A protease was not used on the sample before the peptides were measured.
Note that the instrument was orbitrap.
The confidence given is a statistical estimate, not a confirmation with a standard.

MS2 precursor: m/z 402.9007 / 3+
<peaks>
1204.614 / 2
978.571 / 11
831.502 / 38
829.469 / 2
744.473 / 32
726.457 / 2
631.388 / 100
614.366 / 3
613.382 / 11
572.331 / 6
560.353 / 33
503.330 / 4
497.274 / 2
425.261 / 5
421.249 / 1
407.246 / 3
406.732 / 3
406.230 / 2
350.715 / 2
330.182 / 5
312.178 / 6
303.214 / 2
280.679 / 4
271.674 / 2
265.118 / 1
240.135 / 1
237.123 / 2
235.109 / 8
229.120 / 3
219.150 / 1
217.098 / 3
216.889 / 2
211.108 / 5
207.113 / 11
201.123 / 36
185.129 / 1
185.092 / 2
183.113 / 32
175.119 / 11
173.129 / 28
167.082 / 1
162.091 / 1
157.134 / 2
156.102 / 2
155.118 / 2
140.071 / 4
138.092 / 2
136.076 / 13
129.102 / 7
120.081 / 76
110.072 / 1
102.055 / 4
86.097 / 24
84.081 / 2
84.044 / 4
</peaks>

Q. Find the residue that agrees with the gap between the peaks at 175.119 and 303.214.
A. The residue matching the gap of 128.095 is lysine (K), residue mass 128.095.

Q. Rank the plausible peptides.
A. EVFSIAGTVKR, 0.99

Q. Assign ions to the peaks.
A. 84.044 [imm. E-H2O]; 84.081 [imm. K-NH3]; 86.097 [imm. L/I]; 102.055 [a1]; 120.081 [imm. F]; 157.134 [int(IA-CO)]; 175.119 [y1]; 185.129 [int(IA)]; 201.123 [a2]; 207.113 [int(FS-CO)]; 211.108 [b2-H2O]; 217.098 [int(FS-H2O)]; 229.120 [b2]; 235.109 [int(FS)]; 271.674 [y5-H2O^2]; 280.679 [y5^2]; 303.214 [y2]; 407.246 [y8-H2O^2]; 503.330 [y4]; 560.353 [y5]; 613.382 [y6-H2O]; 614.366 [y6-NH3]; 631.388 [y6]; 726.457 [y7-H2O]; 744.473 [y7]; 831.502 [y8]; 978.571 [y9]

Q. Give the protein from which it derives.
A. Myelin expression factor 2 (MYEF2, Q9P2K5), residues 251 to 261.

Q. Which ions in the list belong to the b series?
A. b2.